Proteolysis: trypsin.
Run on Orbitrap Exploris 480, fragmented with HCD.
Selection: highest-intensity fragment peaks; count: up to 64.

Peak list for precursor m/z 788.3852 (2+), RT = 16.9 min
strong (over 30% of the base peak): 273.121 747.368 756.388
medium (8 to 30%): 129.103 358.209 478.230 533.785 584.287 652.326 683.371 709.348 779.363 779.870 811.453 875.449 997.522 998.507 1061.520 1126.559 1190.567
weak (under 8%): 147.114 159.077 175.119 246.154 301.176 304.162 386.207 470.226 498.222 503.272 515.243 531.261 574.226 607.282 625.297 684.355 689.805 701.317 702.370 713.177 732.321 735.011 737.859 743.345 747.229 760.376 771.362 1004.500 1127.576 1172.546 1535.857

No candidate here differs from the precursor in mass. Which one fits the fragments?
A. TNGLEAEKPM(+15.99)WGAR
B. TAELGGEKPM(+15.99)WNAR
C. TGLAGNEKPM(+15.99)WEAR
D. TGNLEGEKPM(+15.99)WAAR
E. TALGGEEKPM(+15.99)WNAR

TGNLEGEKPM(+15.99)WAAR, labeled D.

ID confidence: confident
Annotated peaks:
* 159.077 = b2
* 175.119 = y1
* 246.154 = y2
* 273.121 = b3
* 358.209 = a4
* 386.207 = b4
* 498.222 = b5-NH3
* 503.272 = y4
* 515.243 = b5
* 531.261 = y9++
* 652.326 = y11++
* 701.317 = b7
* 709.348 = y12++
* 737.859 = y13++
* 747.368 = y6
* 756.388 = precursor-CH4SO++
* 779.363 = precursor-H2O++
* 779.870 = precursor-NH3++
* 811.453 = y7-CH4SO
* 875.449 = y7
* 997.522 = y9-CH4SO
* 1004.500 = y8
* 1061.520 = y9
* 1126.559 = y10-CH4SO
* 1172.546 = y10-H2O
* 1190.567 = y10